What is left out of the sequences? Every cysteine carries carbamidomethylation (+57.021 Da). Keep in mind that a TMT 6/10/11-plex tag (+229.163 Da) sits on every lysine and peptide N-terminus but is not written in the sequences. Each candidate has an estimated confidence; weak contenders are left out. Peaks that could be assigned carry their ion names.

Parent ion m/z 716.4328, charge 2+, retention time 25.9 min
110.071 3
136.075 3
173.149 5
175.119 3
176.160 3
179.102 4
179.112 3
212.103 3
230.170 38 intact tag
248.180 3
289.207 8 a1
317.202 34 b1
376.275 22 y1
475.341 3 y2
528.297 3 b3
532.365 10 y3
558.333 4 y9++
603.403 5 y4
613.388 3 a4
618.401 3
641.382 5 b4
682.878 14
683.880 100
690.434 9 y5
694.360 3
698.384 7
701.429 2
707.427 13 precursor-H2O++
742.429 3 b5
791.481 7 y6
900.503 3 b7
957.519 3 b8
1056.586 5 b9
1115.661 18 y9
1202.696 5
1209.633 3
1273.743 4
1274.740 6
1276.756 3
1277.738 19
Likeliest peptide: SPNLTSAGVK
Chance of being right: 0.99
PTMs: only the fixed ones; Chemical formula: C57[13C]8H112N14[15N]2O19; Matched intensity: 50%; Organism: Oceanidesulfovibrio marinus; Observed mass: 1430.851 Da; Stretches of unproven order: P2-N3

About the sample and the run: Taxon: Oceanidesulfovibrio marinus. Conditions of this sample: run type: fraction series; strain: CS1; material: cells. Peptides were produced with trypsin as the protease. The spectra come from Q Exactive Plus, and fragmentation was by HCD.